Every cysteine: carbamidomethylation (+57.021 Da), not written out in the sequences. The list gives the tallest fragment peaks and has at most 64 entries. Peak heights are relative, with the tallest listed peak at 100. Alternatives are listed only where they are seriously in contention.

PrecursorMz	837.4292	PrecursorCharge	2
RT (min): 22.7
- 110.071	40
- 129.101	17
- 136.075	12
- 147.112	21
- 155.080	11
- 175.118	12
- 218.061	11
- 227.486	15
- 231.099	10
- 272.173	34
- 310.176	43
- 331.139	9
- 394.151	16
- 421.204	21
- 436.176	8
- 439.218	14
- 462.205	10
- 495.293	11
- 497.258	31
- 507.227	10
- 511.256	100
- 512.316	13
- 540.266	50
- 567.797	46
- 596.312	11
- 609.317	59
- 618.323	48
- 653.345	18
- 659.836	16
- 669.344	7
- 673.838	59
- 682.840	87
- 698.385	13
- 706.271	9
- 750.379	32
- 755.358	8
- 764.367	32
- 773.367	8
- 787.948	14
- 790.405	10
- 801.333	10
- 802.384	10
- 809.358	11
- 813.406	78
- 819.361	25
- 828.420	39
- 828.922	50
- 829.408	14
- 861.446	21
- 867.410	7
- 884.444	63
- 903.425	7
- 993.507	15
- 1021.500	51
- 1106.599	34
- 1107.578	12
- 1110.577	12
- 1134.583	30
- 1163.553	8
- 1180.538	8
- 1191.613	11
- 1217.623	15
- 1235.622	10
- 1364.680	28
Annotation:
y1: 147.112
y2: 310.176
y3: 439.218
y4: 540.266
y5: 653.345
y6: 790.405
y7: 861.446
b4: 512.316
b6: 698.385
b7: 813.406
b8: 884.444
b9: 1021.500
b9²⁺: 511.256
b10: 1134.583
b10²⁺: 567.797
b11: 1235.622
b11²⁺: 618.323
b12: 1364.680
b12²⁺: 682.840
b13²⁺: 764.367
y1-H2O: 129.101
y3-H2O: 421.204
y13-H2O²⁺: 750.379
b4-NH3: 495.293
b8-NH3: 867.410
b11-H2O: 1217.623
b11-H2O²⁺: 609.317
b12-H2O²⁺: 673.838
b13-H2O²⁺: 755.358
a9: 993.507
parent-H2O²⁺: 828.420
parent-NH3²⁺: 828.922
Imm-H: 110.071
Imm-Y: 136.075
ID: RLLEGEDAHLTQ(deam)YK 99%
Mods: deamidation on Q12
Formula: C73H116N20O25
Theoretical neutral mass: 1672.8420 Da
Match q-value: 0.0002
Order not shown by the fragments: R1-E4, G5-E6

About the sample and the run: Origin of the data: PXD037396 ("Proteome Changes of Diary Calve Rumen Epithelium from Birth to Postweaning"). The origin of the sample is Bos taurus. The study follows how the rumen epithelium of dairy calves changes in protein make-up from birth to after weaning. Male Holstein calves were sampled at day 0, 30, 60 and 90 of age, five per age. Their rumen epithelium was profiled by label-free shotgun proteomics. Sample conditions: strain: Holstein; material: rumen epithelium. The sample was digested using trypsin. Fragmentation: HCD; instrument: Q Exactive HF.